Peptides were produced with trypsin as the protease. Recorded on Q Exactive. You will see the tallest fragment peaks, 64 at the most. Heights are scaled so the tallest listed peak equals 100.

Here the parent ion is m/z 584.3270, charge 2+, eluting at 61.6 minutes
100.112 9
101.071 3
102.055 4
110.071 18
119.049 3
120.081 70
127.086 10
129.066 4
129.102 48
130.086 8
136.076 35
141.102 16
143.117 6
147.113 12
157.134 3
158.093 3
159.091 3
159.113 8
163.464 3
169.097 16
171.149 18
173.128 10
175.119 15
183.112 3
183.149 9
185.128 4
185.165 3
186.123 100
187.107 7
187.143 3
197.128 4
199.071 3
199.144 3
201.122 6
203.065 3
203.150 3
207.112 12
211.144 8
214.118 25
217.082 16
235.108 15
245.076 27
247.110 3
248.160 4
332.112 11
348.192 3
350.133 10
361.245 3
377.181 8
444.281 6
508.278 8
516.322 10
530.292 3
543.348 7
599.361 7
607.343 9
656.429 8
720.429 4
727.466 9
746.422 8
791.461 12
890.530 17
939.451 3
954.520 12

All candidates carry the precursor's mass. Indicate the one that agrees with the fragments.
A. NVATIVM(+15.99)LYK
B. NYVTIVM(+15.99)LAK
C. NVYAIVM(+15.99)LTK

Answer: C
Counting the matched b and y ions gives 3 for A, 4 for B and 10 for C.

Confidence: almost certain
Peaks accounted for: {"147.113": "y1", "248.160": "y2", "361.245": "y3", "508.278": "y4", "607.343": "y5", "720.429": "y6", "791.461": "y7", "954.520": "y8", "214.118": "b2", "377.181": "b3", "129.102": "y1-H2O", "130.086": "y1-NH3", "444.281": "y4-CH4SO", "543.348": "y5-CH4SO", "656.429": "y6-CH4SO", "727.466": "y7-CH4SO", "890.530": "y8-CH4SO", "186.123": "a2", "348.192": "int YAI", "136.076": "immonium Y"}